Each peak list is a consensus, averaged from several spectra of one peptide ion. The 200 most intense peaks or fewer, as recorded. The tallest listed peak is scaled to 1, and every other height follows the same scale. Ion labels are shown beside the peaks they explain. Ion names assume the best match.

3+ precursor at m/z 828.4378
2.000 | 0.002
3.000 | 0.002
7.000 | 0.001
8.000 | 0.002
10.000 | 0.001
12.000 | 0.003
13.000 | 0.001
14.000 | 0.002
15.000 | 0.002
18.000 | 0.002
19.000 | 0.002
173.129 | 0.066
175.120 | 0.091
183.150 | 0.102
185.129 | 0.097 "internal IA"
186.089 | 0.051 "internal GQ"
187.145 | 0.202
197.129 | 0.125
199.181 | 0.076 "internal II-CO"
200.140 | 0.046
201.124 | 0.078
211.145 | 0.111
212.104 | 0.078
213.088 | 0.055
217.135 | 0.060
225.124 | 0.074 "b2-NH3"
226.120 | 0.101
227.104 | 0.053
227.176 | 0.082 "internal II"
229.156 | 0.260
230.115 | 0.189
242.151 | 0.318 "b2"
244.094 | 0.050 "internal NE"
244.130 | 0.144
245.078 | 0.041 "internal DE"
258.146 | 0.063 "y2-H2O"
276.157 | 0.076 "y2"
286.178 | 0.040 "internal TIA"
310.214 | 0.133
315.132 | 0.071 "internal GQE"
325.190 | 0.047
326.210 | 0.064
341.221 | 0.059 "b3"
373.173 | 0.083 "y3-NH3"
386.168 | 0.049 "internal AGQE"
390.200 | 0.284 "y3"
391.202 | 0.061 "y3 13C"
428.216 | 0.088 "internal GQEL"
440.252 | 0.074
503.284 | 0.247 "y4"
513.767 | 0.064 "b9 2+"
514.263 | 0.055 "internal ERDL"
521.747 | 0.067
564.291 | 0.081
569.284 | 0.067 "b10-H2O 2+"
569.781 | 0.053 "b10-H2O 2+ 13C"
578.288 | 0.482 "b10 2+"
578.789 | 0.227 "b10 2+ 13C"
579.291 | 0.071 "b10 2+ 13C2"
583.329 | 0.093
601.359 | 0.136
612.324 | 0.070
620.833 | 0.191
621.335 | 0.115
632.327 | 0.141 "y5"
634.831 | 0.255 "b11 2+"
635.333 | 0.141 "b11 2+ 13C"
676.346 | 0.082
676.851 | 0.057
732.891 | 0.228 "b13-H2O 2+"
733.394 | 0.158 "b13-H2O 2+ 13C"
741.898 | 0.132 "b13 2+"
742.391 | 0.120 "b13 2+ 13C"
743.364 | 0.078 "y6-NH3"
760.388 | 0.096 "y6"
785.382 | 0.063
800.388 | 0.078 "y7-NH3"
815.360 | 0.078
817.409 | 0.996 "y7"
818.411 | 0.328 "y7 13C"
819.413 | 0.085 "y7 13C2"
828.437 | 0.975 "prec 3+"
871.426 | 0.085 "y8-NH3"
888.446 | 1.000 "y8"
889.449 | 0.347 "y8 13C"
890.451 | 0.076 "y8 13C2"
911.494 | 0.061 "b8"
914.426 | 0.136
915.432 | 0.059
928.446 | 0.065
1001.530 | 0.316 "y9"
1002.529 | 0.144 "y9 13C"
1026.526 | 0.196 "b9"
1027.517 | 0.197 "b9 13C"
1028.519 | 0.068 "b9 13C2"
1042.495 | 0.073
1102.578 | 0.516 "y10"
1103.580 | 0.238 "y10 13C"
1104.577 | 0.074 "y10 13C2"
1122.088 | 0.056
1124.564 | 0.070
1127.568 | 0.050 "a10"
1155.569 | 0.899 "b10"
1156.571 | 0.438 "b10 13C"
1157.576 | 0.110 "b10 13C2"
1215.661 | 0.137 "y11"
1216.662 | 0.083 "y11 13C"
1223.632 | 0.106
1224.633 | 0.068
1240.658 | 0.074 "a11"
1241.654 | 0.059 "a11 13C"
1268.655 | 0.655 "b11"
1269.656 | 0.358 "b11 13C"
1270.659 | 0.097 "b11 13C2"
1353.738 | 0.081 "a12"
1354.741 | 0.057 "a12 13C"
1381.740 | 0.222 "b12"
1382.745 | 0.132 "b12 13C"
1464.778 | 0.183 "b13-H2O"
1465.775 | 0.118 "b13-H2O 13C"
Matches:
1. LQVGERDLDEIITIAGQELNEK, secure
Modified residues: none; Chemical formula: C106H179N29O39; Calculated monoisotopic mass: 2482.2915 Da; Bonds covered: 15 of 21; Stretches of unproven order: L1-Q2, G4-L8, E21-K22

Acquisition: The sample under study is from Escherichia coli. Spectra were acquired by HCD fragmentation.